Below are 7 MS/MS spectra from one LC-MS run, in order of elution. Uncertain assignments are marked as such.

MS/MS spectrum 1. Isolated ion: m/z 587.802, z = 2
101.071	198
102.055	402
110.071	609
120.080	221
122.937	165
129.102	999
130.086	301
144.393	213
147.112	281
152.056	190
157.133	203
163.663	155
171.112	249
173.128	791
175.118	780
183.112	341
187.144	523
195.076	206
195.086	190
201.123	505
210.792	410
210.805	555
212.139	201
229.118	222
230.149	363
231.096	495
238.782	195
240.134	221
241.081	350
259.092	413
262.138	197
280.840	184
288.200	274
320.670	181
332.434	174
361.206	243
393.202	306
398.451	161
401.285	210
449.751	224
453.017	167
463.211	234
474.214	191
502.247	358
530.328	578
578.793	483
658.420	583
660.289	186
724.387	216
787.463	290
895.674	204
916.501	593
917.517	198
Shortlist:
* EEEEKELLR	near certain
PTMs: none | Formula: C49H83N13O20 | Cleavages seen: 7 of 8 | Neutral mass: 1173.589 Da
Fragment matches:
175.118 y1+
288.200 y2+
401.285 y3+
530.328 y4+
658.420 y5+
787.463 y6+
916.501 y7+
259.092 b2+
449.751 y7-H2O++
241.081 b2-H2O+
102.055 a1+
231.096 a2+
578.793 parent-H2O++

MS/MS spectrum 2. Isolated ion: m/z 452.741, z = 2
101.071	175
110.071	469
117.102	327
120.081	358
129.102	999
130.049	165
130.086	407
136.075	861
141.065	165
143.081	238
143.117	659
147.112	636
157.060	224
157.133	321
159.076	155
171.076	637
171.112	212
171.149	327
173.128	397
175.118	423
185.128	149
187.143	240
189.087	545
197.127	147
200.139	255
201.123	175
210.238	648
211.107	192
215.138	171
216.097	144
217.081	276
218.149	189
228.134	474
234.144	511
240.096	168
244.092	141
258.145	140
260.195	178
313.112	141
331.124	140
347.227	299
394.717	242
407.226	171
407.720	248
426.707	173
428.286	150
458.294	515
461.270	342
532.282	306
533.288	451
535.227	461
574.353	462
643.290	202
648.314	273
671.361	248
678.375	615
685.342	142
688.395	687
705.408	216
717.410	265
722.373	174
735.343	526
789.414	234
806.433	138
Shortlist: unknown
Neutral mass: 903.467 Da

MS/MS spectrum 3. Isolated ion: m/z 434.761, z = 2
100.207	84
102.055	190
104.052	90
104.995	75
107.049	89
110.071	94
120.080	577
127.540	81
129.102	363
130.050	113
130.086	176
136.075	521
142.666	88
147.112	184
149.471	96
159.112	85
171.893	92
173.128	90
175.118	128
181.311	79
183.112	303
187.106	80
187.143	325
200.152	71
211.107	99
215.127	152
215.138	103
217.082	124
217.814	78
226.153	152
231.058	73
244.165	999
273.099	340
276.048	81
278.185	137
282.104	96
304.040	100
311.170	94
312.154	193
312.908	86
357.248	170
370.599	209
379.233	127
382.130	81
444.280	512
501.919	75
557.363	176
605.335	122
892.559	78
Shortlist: no confident match
Neutral mass: 867.507 Da

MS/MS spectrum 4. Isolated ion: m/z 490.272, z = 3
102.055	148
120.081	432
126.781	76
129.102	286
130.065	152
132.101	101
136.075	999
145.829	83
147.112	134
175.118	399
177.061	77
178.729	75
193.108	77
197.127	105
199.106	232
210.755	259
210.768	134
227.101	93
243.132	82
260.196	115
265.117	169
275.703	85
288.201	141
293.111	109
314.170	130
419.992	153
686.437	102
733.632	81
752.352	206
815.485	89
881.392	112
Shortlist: unidentified
Neutral mass: 1467.794 Da

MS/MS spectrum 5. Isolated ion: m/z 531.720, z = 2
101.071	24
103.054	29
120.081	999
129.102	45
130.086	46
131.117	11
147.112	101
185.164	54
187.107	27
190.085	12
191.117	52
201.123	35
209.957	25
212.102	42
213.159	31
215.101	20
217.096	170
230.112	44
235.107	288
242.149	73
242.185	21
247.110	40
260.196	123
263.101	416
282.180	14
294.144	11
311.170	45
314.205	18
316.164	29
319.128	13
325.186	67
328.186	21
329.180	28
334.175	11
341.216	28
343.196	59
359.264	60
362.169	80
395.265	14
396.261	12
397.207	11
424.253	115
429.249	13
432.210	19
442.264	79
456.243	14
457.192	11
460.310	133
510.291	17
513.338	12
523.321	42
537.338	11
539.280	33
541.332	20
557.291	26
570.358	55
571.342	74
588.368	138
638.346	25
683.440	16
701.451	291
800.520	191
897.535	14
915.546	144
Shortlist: unassigned
Neutral mass: 1061.425 Da

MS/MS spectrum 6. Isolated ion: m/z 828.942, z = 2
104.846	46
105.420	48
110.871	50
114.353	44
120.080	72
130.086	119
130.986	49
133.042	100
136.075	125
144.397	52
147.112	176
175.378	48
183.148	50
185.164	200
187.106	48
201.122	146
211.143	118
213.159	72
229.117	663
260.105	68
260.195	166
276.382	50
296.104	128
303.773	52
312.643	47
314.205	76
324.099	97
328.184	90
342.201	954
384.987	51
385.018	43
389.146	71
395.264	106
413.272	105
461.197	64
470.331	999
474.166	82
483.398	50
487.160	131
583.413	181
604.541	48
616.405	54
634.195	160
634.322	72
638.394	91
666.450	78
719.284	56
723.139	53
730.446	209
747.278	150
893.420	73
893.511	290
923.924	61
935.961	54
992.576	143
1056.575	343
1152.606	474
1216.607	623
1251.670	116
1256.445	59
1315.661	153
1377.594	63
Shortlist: none found
Neutral mass: 1655.869 Da

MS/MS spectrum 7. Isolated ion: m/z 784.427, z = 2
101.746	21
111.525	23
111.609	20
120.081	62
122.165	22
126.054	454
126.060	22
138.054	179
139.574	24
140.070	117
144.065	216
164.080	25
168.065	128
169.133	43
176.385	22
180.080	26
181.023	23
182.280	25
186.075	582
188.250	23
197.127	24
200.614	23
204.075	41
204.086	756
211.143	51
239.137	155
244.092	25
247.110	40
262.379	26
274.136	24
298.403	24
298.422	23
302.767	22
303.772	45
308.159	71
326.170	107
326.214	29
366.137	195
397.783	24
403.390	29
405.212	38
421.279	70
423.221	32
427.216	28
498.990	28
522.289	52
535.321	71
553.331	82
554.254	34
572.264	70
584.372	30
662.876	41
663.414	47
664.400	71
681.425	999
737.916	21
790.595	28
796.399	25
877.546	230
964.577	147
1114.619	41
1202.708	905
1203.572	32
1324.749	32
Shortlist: unknown
Neutral mass: 1566.839 Da

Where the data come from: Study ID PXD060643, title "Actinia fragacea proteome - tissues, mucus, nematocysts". organism=Actinia fragacea. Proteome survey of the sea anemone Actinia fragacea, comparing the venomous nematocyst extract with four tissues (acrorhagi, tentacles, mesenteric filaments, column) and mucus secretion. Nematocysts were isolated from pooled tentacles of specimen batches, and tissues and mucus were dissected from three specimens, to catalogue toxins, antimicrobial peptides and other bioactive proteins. SDT lysis with sonication (tissues homogenised), FASP with trypsin digestion, C18 desalting; nano-LC-MS/MS on PepMap C18 column, Q Exactive HF, positive mode, data-dependent top-15 acquisition. Sample conditions: extract: SDT buffer protein extract, trypsin digest. The protease used was trypsin. Spectra were acquired on Q Exactive HF.